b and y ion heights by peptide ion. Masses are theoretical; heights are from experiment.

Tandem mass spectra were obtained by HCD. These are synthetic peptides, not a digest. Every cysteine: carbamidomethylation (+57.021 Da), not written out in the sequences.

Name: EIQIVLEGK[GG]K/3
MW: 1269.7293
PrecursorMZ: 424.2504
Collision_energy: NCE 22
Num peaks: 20
147.113 10 y1
195.129 20 y2++
223.640 30 y3++
243.134 230 b2
288.161 70 y4++
344.703 589 y5++
371.193 200 b3
389.251 90 y2
394.237 509 y6++
446.272 589 y3
450.779 270 y7++
484.277 240 b4
514.809 240 y8++
571.351 10 y9++
575.315 979 y4
583.345 200 b5
688.399 999 y5
696.429 20 b6
787.467 270 y6
900.551 20 y7

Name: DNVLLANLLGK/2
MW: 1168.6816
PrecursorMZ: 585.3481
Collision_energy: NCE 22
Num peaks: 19
147.113 20 y1
204.134 300 y2
230.077 899 b2
317.218 70 y3
329.146 969 b3
421.279 20 y8++
430.302 40 y4
442.230 430 b4
470.813 80 y9++
544.345 170 y5
555.314 200 b5
615.382 719 y6
626.351 60 b6
728.466 939 y7
740.394 10 b7
841.551 999 y8
853.478 50 b8
940.619 170 y9
966.562 60 b9

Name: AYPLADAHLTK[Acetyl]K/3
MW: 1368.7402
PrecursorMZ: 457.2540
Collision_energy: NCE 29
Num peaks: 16
147.113 100 y1
235.108 170 b2
317.218 120 y2
334.708 70 y5++
370.227 310 y6++
418.266 260 y3
427.740 70 y7++
463.259 589 y8++
519.801 599 y9++
531.350 240 y4
568.327 999 y10++
668.409 110 y5
739.446 130 y6
854.473 170 y7
925.510 400 y8
1038.594 120 y9

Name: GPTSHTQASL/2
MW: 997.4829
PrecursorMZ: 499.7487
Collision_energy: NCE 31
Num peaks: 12
110.071 90 imm. H
132.102 779 y1
155.081 210 b2
219.134 999 y2
390.685 90 b8++
434.201 130 b9++
480.220 90 b5
581.268 100 b6
709.326 260 b7
780.363 599 b8
844.416 150 y8
867.396 340 b9

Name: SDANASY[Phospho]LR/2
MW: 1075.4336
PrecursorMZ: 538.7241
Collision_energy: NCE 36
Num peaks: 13
175.119 270 y1
203.066 679 b2
274.103 160 b3
288.203 130 y2
345.155 20 y5++
388.146 40 b4
459.183 40 b5
531.233 340 y3
618.265 999 y4
689.302 889 y5
803.345 440 y6
874.382 260 y7
989.409 20 y8

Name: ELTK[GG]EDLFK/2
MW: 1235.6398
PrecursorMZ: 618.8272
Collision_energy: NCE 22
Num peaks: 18
147.113 430 y1
243.134 230 b2
294.181 330 y2
326.171 80 y5++
344.182 60 b3
407.265 180 y3
447.240 110 y6++
497.764 999 y7++
522.292 260 y4
554.306 240 y8++
586.320 100 b4
651.335 569 y5
715.362 70 b5
830.389 90 b6
893.473 380 y6
943.473 110 b7
994.520 669 y7
1090.542 230 b8

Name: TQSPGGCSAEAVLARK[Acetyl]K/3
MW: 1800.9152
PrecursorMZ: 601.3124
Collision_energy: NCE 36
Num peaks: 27
147.113 60 y1
159.113 10 y2++
230.114 709 b2
317.146 190 b3
317.218 80 y2
329.224 50 y5++
378.758 30 y6++
414.277 30 y7++
473.319 100 y3
478.798 30 y8++
514.317 10 y9++
544.357 270 y4
557.833 70 y10++
637.848 70 y11++
657.441 460 y5
666.359 160 y12++
694.869 350 y13++
743.396 999 y14++
756.509 290 y6
786.912 579 y15++
827.546 370 y7
956.589 320 y8
1027.626 200 y9
1114.658 230 y10
1274.688 60 y11
1331.710 60 y12
1388.731 130 y13

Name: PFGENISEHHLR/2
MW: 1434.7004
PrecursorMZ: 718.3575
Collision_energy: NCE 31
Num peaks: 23
175.119 192 y1
245.128 269 b2
288.203 192 y2
302.150 154 b3
425.262 269 y3
431.193 192 b4
503.265 154 y8++
545.235 77 b5
562.321 346 y4
567.786 38 y9++
596.297 423 y10++
658.320 154 b6
669.831 500 y11++
691.363 192 y5
778.395 999 y6
891.480 230 y7
1005.522 384 y8
1011.453 77 b9
1134.565 154 y9
1148.512 38 b10
1191.587 845 y10
1261.596 38 b11
1338.655 192 y11